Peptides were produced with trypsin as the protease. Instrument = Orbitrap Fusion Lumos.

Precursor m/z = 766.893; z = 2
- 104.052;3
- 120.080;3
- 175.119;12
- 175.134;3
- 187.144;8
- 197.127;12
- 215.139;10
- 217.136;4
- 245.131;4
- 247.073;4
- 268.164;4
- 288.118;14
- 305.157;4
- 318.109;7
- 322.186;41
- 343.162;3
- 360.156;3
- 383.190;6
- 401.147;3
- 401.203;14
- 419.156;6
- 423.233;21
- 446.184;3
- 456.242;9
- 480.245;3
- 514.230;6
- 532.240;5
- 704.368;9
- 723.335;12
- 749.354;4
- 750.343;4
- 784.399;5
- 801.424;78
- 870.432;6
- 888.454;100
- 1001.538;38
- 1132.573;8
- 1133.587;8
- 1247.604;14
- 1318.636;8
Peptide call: LTADMISPPLGDFR
Confidence in the match: 0.99
Formula: C68H109N17O21S; Calculated monoisotopic mass: 1531.7705 Da; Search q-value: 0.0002; Precursor neutral mass: 1531.771 Da; Residues the ladder does not order: L1-T2, P9-D12
Assigned peaks: 888.454 y8, 801.424 y7, 322.186 y2, 1001.538 y9, 288.118 internal-TAD, 401.203 b4, 1247.604 y11, 175.119 y1, 197.127 b2-H2O, 215.139 b2, 704.368 y6, 1318.636 y12, 187.144 a2, 1132.573 y10, 318.109 internal-ADM, 870.432 y8-H2O, 419.156 internal-TADM, 514.230 b5-H2O, 383.190 b4-H2O, 532.240 b5, 784.399 y7-NH3, 268.164 b3-H2O, 305.157 y2-NH3, 217.136 internal-MI-CO, 247.073 internal-DM, 245.131 internal-MI, 104.052 M immonium, 120.080 F immonium, 480.245 internal-PPLGD, 360.156 internal-DMI